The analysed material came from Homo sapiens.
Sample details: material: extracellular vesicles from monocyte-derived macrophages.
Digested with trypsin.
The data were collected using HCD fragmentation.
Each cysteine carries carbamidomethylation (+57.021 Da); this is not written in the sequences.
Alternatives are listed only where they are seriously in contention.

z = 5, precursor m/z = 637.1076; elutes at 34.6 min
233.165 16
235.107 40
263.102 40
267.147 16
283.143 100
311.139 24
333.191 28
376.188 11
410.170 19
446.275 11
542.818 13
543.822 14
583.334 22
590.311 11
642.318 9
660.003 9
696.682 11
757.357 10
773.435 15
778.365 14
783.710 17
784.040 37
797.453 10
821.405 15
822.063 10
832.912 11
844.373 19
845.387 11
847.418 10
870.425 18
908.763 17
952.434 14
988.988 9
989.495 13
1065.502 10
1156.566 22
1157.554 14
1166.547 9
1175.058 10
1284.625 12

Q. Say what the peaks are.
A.
* 333.191 = y2
* 446.275 = y3
* 583.334 = y4
* 797.453 = y6
* 1156.566 = y9
* 1284.625 = y10
* 988.988 = y16++
* 1175.058 = y19++
* 783.710 = y19+++
* 821.405 = y20+++
* 870.425 = y21+++
* 908.763 = y22+++
* 311.139 = b2
* 1166.547 = y19-NH3++
* 283.143 = a2
* 235.107 = internal FD-CO
* 263.102 = internal FD
* 376.188 = internal DFL
* 410.170 = internal FFD
* 784.040 = y19+++ iso1
* 989.495 = y16++ iso1

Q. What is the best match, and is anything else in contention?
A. YFFDFLDEQAEKHNIQDEDTIHIWK, 0.99

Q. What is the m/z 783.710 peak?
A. The ion y19+++ accounts for m/z 783.710: the last 19 residues (DEQAEKHNIQDEDTIHIWK), charge 3+.

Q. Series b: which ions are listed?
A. b2.